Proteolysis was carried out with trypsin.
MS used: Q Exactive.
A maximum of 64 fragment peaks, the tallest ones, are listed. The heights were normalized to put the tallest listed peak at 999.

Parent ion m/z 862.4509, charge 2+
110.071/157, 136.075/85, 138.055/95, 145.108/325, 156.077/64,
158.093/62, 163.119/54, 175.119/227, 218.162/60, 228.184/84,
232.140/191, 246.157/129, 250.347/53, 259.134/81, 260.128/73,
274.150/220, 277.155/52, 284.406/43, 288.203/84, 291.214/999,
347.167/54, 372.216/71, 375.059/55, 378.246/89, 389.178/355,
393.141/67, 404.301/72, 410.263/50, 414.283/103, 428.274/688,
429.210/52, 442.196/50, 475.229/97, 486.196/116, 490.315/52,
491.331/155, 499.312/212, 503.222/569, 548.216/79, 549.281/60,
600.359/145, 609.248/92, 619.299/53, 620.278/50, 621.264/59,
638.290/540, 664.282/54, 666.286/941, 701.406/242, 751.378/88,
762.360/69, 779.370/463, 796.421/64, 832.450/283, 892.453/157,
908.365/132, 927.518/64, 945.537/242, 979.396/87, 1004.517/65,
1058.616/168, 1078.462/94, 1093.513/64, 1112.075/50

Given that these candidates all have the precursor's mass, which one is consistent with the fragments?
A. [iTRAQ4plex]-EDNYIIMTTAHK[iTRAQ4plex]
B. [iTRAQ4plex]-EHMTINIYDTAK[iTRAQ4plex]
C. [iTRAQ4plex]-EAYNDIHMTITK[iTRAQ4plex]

A, peptide [iTRAQ4plex]-EDNYIIMTTAHK[iTRAQ4plex]. Matching b and y ions: 14 for A, 2 for B and 2 for C.

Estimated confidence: confident, 99%
Interpreted peaks: 291.214 = y1 +K[iTRAQ4plex] | 428.274 = y2 +H | 499.312 = y3 +A | 600.359 = y4 +T | 701.406 = y5 +T | 832.450 = y6 +M | 945.537 = y7 +I | 1058.616 = y8 +I | 274.150 = b1 +[iTRAQ4plex]-E | 389.178 = b2 +D | 503.222 = b3 +N | 666.286 = b4 +Y | 779.370 = b5 +I | 892.453 = b6 +I | 410.263 = y2-H2O | 927.518 = y7-H2O | 486.196 = b3-NH3 | 246.157 = a1 | 475.229 = a3 | 638.290 = a4 | 751.378 = a5 | 277.155 = int(YI) | 393.141 = int(DNY) | 110.071 = imm. H | 136.075 = imm. Y | 145.108 = cleaved tag